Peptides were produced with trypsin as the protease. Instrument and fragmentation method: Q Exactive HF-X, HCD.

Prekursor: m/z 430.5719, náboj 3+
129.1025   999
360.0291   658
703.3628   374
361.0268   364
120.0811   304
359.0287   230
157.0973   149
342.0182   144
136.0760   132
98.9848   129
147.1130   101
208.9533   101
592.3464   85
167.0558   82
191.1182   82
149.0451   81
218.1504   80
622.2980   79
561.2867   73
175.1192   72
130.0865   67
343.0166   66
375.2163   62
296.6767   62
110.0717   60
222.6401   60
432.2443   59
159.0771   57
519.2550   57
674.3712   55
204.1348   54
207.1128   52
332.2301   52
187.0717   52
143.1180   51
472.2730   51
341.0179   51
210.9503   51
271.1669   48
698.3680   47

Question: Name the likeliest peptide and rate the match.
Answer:
1. AFRPPEPYKGK [confident]

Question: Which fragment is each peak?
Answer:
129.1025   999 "y1-H2O"
360.0291   658 "none"
703.3628   374 "none"
361.0268   364 "none"
120.0811   304 "immonium F"
359.0287   230 "none"
157.0973   149 "none"
342.0182   144 "none"
136.0760   132 "immonium Y"
98.9848   129 "none"
147.1130   101 "y1"
208.9533   101 "none"
592.3464   85 "y5"
167.0558   82 "none"
191.1182   82 "a2"
149.0451   81 "none"
218.1504   80 "none"
622.2980   79 "none"
561.2867   73 "none"
175.1192   72 "none"
130.0865   67 "y1-NH3"
343.0166   66 "none"
375.2163   62 "b3"
296.6767   62 "y5 2+"
110.0717   60 "none"
222.6401   60 "none"
432.2443   59 "none"
159.0771   57 "none"
519.2550   57 "none"
674.3712   55 "none"
204.1348   54 "y2"
207.1128   52 "none"
332.2301   52 "y3"
187.0717   52 "none"
143.1180   51 "none"
472.2730   51 "b4"
341.0179   51 "none"
210.9503   51 "none"
271.1669   48 "none"
698.3680   47 "b6"

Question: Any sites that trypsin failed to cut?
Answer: 1, located after K9.

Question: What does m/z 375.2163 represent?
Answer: Ion b3 is the peak at m/z 375.2163: the first 3 residues (AFR), charge 1+.